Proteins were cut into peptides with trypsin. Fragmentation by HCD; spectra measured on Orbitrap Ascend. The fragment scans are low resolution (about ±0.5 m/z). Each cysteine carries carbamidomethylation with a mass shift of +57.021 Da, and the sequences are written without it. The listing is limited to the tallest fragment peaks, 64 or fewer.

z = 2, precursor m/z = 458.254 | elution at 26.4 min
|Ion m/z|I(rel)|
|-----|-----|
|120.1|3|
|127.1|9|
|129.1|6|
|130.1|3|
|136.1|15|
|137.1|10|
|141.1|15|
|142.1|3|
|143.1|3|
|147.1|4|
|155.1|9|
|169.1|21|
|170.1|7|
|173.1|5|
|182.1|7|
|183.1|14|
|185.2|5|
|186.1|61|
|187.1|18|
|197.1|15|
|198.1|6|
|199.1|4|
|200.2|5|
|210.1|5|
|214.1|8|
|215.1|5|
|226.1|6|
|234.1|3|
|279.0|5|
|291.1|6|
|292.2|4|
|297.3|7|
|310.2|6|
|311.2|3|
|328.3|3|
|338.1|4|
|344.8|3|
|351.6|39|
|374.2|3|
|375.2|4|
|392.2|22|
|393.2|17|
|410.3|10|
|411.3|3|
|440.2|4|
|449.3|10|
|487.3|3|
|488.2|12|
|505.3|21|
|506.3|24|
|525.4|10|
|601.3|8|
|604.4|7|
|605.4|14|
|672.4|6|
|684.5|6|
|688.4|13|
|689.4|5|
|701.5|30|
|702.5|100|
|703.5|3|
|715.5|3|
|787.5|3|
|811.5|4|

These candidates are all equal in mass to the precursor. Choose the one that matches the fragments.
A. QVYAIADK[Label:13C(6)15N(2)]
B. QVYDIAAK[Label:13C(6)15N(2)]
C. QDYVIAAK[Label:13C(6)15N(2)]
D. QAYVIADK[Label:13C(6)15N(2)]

B. Matched b and y ions per candidate: 5 for A, 9 for B, 7 for C and 3 for D.

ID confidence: 0.99
Assigned peaks: Imm-Y = 136.1, y1 = 155.1, a2 = 200.2, b2-H2O = 210.1, y3 = 297.3, b3-NH3 = 374.2, y4 = 410.3, y4 M+1 = 411.3, precursor-H2O^2 = 449.3, b4-H2O = 488.2, b4 = 506.3, y5 = 525.4, b5-H2O = 601.3, b6-H2O = 672.4, y6 = 688.4, y6 M+1 = 689.4, y7 = 787.5